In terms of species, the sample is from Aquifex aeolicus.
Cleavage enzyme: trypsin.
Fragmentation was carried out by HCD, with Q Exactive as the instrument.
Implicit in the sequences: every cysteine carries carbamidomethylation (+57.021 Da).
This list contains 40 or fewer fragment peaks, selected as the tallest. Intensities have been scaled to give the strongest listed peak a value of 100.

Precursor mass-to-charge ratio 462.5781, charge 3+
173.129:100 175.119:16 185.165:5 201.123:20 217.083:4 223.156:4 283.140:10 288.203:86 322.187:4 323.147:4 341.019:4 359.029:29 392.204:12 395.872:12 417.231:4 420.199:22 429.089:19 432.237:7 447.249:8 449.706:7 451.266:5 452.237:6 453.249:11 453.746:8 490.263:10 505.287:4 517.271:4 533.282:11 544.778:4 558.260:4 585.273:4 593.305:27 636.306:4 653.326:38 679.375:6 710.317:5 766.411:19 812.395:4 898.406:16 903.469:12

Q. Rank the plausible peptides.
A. TVPGQHIYSDIR
Reliability: 0.99
Alternatives: -

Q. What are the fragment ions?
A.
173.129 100 a2
175.119 16 y1
185.165 5 n/a
201.123 20 b2
217.083 4 n/a
223.156 4 n/a
283.140 10 int PGQ
288.203 86 y2
322.187 4 n/a
323.147 4 int GQH
341.019 4 n/a
359.029 29 n/a
392.204 12 n/a
395.872 12 y10^3
417.231 4 n/a
420.199 22 int PGQH
429.089 19 n/a
432.237 7 n/a
447.249 8 n/a
449.706 7 n/a
451.266 5 n/a
452.237 6 y7^2
453.249 11 n/a
453.746 8 n/a
490.263 10 y4
505.287 4 n/a
517.271 4 n/a
533.282 11 int PGQHI
544.778 4 y9^2
558.260 4 n/a
585.273 4 n/a
593.305 27 y10^2
636.306 4 n/a
653.326 38 y5
679.375 6 n/a
710.317 5 n/a
766.411 19 y6
812.395 4 n/a
898.406 16 n/a
903.469 12 y7